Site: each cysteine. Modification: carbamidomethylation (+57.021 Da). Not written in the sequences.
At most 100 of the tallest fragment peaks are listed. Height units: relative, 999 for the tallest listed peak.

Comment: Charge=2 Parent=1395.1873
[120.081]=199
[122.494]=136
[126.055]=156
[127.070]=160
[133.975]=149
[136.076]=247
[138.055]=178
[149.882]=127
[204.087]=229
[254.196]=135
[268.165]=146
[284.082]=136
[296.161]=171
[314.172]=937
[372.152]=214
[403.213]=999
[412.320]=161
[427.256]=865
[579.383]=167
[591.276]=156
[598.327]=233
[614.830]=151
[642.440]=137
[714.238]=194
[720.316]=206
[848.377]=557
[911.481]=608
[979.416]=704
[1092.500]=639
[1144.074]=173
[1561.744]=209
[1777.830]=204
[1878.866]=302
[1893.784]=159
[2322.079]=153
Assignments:
| m/z | ion |
|---|---|
| 403.213 | y3 +PMR |
| 591.276 | y5 +GM |
| 720.316 | y6 +E |
| 848.377 | y7 +Q |
| 979.416 | y8 +M |
| 1092.500 | y9 +L |
| 1561.744 | y13 |
| 1777.830 | y15 +TD |
| 1878.866 | y16 +T |
| 314.172 | b3 +(ac)-ASL |
| 427.256 | b4 +L |
| 911.481 | b8 |
| 296.161 | b3-H2O |
| 372.152 | QDQ internal |
Plausible peptides:
1. (ac)-ASLLQDQLTTDQDLLLMQEGMPMR	0.90
Molecular formula: C117H197N31O41S3 | Mass error: +5.6 ppm | Matched intensity: 66% | Protein's organism: Homo sapiens | Precursor neutral mass: 2788.360 Da | Order not shown by the fragments: A1-L3, Q5-L8, T10-D11, Q12-L15, G20-M21, P22-R24

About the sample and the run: Organism: Homo sapiens. The sample: material: kidney tissue; method: LC-MS/MS, Q Exactive HF. The proteins underwent trypsin digestion. Note that fragmentation was by HCD.